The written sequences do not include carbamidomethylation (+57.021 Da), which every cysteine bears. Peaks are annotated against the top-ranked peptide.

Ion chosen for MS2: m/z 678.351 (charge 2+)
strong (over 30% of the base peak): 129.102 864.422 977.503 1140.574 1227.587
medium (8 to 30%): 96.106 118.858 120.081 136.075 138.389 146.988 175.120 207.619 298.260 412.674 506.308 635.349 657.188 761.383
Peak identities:
m/z 120.081: imm(F)
m/z 136.075: imm(Y)
m/z 175.120: y1+
m/z 506.308: y4+
m/z 635.349: y5+
m/z 864.422: y7+
m/z 977.503: y8+
m/z 1140.574: y9+
m/z 1227.587: y10+
Sequences that fit:
1. KSYINDEALFR | 99%
Formula: C61H94N16O19; Explained intensity: 55%; Cleavages seen: 7 of 10; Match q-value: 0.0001; Source protein: Transaldolase (ASPBRDRAFT_175619, A0A1L9ULK4); Order not fixed by the main ion series: N5-D6, A8-F10

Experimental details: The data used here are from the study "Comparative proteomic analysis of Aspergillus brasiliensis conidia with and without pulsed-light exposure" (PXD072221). The specimen is from Aspergillus brasiliensis CBS 101740. Proteins briefly migrated in SDS-PAGE, excised as a single band, cysteines alkylated, trypsin digested; label-free LC-MS/MS on a Q Exactive HF. For digestion, trypsin was used. The measurements were made on Q Exactive HF.